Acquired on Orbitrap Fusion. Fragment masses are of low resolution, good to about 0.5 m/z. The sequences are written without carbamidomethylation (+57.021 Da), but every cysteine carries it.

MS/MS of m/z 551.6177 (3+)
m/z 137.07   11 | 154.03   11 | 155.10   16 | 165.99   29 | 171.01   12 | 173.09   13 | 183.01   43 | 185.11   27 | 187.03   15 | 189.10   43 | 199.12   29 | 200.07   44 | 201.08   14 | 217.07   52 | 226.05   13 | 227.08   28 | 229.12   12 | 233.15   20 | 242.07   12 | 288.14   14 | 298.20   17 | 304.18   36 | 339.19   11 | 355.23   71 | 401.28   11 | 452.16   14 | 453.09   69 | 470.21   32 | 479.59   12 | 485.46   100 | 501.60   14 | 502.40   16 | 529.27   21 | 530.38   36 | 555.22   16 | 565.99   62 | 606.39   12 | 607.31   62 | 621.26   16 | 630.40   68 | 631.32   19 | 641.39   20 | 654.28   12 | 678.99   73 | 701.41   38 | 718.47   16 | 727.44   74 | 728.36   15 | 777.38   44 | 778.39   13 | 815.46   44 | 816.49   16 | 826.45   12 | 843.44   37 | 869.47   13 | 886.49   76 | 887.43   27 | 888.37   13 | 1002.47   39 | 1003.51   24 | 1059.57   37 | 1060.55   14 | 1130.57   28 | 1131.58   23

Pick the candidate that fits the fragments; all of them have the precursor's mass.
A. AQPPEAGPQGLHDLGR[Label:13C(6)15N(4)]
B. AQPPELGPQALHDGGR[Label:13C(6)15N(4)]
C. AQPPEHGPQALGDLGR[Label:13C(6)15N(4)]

Answer: A

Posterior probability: 0.99
Assignments: 185.11: y(1)+; 242.07: y(2)+; 355.23: y(3)+; 470.21: y(4)+; 607.31: y(5)+; 304.18: y(5)++; 777.38: y(7)+; 1002.47: y(9)+; 501.60: y(9)++; 1059.57: y(10)+; 530.38: y(10)++; 1130.57: y(11)+; 565.99: y(11)++; 630.40: y(12)++; 678.99: y(13)++; 727.44: y(14)++; 485.46: y(14)+++; 200.07: b(2)+; 621.26: y(12)-H2O++; 718.47: y(14)-H2O++; 183.01: b(2)-NH3+; 453.09: y(8)++ or y(13)+++; 778.39: y(7)+ isotope; 1003.51: y(9)+ isotope; 1060.55: y(10)+ isotope; 1131.58: y(11)+ isotope